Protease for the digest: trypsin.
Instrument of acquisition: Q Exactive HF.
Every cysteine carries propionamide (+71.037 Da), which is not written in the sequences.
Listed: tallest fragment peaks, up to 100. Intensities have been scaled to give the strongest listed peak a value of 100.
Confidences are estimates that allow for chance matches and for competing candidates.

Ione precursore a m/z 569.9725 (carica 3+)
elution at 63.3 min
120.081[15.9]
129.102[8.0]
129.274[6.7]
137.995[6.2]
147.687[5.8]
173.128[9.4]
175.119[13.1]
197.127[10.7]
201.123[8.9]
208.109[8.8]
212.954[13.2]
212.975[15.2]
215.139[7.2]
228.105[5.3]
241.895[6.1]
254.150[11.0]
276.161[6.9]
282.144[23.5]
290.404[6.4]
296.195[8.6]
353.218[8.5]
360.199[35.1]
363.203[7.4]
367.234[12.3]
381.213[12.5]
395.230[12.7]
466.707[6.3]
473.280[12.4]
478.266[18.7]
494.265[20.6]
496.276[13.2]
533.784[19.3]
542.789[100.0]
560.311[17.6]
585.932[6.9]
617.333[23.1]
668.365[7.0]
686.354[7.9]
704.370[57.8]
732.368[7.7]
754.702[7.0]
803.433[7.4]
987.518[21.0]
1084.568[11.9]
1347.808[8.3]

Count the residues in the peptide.
It has 17 residues.

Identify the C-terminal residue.
It is arginine (R).

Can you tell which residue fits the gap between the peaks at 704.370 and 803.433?
Spacing 99.063 -> valine (V), residue mass 99.068.

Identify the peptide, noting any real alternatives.
1. [Gln->pyro-Glu]-QAVLTQPPSVSGSLGQR, probability 99%

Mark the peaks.
173.128 SL-28 internal, 175.119 y1, 197.127 LT-18 internal, 201.123 SL internal, 215.139 LT internal, 254.150 a3, 282.144 b3, 360.199 y3, 367.234 a4, 381.213 PPSV internal, 395.230 b4, 473.280 y4, 478.266 b5-18, 494.265 y10^2, 496.276 b5, 533.784 y11-18^2, 542.789 y11^2, 560.311 y5, 617.333 y6, 686.354 y7-18, 704.370 y7, 803.433 y8, 987.518 y10, 1084.568 y11

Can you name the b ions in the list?
b3, b4 and b5.

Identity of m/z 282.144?
You are looking at b3 at m/z 282.144, which corresponds to the first 3 residues (QAV), charge 1+.

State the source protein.
Ig-like domain-containing protein (A5PK72), residues 20 to 36 (shared; other genes: 4).

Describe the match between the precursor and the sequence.
The calculated m/z is 569.9723, so the error is +0.3 ppm.